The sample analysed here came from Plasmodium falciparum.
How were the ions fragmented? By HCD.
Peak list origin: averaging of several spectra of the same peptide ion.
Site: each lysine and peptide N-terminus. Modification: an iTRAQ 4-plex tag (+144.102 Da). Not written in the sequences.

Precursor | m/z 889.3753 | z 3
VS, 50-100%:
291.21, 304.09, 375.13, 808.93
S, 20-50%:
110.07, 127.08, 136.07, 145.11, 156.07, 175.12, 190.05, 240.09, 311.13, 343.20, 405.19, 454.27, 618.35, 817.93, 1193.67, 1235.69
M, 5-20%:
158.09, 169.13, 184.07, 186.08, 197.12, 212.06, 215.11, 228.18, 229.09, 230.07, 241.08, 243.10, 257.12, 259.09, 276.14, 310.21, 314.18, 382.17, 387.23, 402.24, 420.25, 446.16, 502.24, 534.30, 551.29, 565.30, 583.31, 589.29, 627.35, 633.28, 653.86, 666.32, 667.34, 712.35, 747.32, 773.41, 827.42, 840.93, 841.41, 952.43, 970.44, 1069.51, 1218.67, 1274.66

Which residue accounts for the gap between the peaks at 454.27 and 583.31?
The observed gap, 129.04, agrees with the residue mass of glutamate (E), 129.04.

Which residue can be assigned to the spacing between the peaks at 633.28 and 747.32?
For a gap of 114.04, the match is asparagine (N), with residue mass 114.04.

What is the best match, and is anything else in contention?
MEPMNDDNDNNYVEEEEYK
ID confidence: 99%

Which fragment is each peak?
291.21 is y1, 454.27 is y2, 583.31 is y3, 712.35 is y4, 970.44 is y6, 1069.51 is y7, 276.14 is b1, 405.19 is b2, 502.24 is b3, 633.28 is b4, 747.32 is b5, 565.30 is y3-H2O, 952.43 is y6-H2O, 136.07 is Y immonium, 145.11 is intact tag

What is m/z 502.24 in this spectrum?
Peak m/z 502.24 -> b3: the first 3 residues (MEP), charge 1+.

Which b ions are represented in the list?
b1, b2, b3, b4 and b5.

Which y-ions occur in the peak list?
y1, y2, y3, y4, y6 and y7.